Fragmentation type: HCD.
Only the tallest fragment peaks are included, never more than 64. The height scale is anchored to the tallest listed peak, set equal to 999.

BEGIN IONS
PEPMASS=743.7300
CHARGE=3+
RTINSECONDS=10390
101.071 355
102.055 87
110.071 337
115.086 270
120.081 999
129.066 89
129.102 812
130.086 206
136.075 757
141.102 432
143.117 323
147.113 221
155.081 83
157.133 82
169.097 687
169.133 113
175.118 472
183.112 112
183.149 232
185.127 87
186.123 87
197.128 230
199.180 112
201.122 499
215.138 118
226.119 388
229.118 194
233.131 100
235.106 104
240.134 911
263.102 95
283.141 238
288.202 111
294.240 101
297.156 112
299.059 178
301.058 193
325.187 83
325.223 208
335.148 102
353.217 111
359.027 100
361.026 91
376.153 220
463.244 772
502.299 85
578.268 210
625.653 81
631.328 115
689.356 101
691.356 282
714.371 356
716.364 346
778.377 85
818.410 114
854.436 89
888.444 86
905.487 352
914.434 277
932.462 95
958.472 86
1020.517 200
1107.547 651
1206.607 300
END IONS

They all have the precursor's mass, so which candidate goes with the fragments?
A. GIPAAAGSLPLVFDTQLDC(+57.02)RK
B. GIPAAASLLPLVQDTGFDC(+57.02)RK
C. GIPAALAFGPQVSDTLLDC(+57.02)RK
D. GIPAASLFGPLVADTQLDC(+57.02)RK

It is C, GIPAALAFGPQVSDTLLDC(+57.02)RK.

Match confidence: confident, 99%
Ions assigned: 101.071 = Imm-Q; 120.081 = Imm-F; 129.102 = y1-H2O; 130.086 = y1-NH3; 143.117 = a2; 147.113 = y1; 240.134 = int(PAA); 283.141 = int(GPQ); 325.187 = int(PQV); 353.217 = int(IPAA); 463.244 = y3; 578.268 = y4; 691.356 = y5; 716.364 = y12++; 818.410 = y14++; 905.487 = y7; 1020.517 = y8; 1107.547 = y9; 1206.607 = y10